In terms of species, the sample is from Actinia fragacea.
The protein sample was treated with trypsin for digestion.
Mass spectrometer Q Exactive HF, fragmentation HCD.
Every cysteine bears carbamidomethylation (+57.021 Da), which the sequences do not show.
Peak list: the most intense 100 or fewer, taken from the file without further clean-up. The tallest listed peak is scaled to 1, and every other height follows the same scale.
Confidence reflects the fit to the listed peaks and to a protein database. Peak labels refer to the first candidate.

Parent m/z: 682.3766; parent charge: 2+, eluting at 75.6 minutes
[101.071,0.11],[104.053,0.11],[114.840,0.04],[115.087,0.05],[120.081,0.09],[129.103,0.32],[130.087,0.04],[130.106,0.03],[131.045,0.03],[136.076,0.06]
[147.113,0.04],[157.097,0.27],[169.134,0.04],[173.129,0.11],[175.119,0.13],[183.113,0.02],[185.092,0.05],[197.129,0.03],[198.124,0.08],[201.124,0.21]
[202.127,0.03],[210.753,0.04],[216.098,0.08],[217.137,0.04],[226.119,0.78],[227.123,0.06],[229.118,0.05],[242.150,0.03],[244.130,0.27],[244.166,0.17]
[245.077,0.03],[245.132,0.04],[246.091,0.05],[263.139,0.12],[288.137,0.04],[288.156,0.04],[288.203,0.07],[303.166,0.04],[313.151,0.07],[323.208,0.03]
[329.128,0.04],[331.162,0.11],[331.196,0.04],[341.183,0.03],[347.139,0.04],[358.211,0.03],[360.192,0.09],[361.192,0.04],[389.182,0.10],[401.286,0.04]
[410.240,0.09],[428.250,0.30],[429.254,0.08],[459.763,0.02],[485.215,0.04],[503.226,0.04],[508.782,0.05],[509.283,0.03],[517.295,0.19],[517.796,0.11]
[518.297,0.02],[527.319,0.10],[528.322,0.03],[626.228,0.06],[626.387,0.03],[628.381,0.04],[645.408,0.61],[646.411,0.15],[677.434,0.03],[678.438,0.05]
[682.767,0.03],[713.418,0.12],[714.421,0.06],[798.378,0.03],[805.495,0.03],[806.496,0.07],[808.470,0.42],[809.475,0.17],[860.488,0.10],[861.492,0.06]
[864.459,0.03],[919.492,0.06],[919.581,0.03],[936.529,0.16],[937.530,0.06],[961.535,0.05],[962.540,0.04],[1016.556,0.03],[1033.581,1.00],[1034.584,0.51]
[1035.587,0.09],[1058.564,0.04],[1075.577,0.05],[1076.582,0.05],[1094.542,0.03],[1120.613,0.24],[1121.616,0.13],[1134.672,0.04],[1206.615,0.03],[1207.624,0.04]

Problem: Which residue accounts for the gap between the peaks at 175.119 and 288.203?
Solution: That is a gap of 113.084, so it matches leucine or isoleucine (L/I) (residue mass 113.084).

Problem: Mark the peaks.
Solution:
y1+ 175.119
y2+ 288.203
y3+ 401.286
y5+ 645.408
y5++ 323.208
y6+ 808.470
y7+ 936.529
y8+ 1033.581
y8++ 517.295
y9+ 1120.613
b1+ 131.045
b2+ 244.130
b3+ 331.162
y5-NH3+ 628.381
y8-NH3+ 1016.556
y8-NH3++ 508.782
b2-H2O+ 226.119
b3-H2O+ 313.151
b7-H2O+ 798.378
a3+ 303.166
internal SP-CO 157.097
internal IS-CO 173.129
internal IS-H2O 183.113
internal SP 185.092
internal IS 201.124
internal PFL 358.211
internal PQY 389.182
Q immonium 101.071
F immonium 120.081
Y immonium 136.076
internal IS M+1 202.127
b2-H2O+ M+1 227.123
b2+ M+1 245.132
y8-NH3++ M+1 509.283
y8++ M+1 517.796
y8++ M+2 518.297
y5+ M+1 646.411
y6+ M+1 809.475
y7+ M+1 937.530
y8+ M+1 1034.584
y8+ M+2 1035.587
y9+ M+1 1121.616

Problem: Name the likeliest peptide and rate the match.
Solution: [Carbamyl]-SISPQYPFLLR (85%)

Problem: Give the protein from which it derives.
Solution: chitinase (LOC116307000, A0A6P8J0J2, Actinia tenebrosa), residues 92 to 102.

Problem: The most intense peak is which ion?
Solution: Assignment for m/z 1033.581: y8+, i.e. the last 8 residues (PQYPFLLR), charge 1+.

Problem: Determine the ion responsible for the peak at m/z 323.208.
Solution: The peak at m/z 323.208 is y5++: the last 5 residues (PFLLR), charge 2+.